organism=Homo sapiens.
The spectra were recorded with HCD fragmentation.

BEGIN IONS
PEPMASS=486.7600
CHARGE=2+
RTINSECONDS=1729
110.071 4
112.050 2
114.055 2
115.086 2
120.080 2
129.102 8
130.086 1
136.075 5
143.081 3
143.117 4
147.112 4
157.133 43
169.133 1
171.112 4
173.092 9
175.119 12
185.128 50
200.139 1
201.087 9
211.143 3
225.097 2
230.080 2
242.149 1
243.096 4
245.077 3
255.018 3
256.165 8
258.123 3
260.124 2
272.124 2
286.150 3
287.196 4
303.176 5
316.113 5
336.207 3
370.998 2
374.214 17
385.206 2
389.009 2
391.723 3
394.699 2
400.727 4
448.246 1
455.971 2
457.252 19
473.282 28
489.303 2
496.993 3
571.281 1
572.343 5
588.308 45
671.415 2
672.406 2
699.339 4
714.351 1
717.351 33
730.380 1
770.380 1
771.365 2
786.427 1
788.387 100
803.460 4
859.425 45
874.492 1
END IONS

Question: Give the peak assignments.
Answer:
mz,ion
788.387,y7
185.128,b2
859.425,y8
588.308,y5
157.133,a2
717.351,y6
473.282,y4
374.214,y3
175.119,y1
173.092,internal AQ[Deamidated]-CO
201.087,internal AQ[Deamidated]
256.165,b3
316.113,internal AQ[Deamidated]D
303.176,y2
143.117,internal VA-CO
699.339,y6-H2O
171.112,internal VA
143.081,internal AA
286.150,y2-NH3
245.077,internal Q[Deamidated]D
771.365,y7-NH3
385.206,b4
272.124,internal AAQ[Deamidated]
394.699,y7(2+)
115.086,internal AA-CO
770.380,y7-H2O
571.281,y5-NH3

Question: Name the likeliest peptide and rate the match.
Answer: LAAQ[Deamidated]DVAQR, very strong, 99%

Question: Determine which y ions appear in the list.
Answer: y1, y2, y3, y4, y5, y6, y7 and y8.

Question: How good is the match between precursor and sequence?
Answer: That is an error of +1.9 ppm, since the calculated m/z is 486.7591.

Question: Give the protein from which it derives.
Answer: Small ribosomal subunit protein uS11 (RPS14, P62263), residues 76 to 84.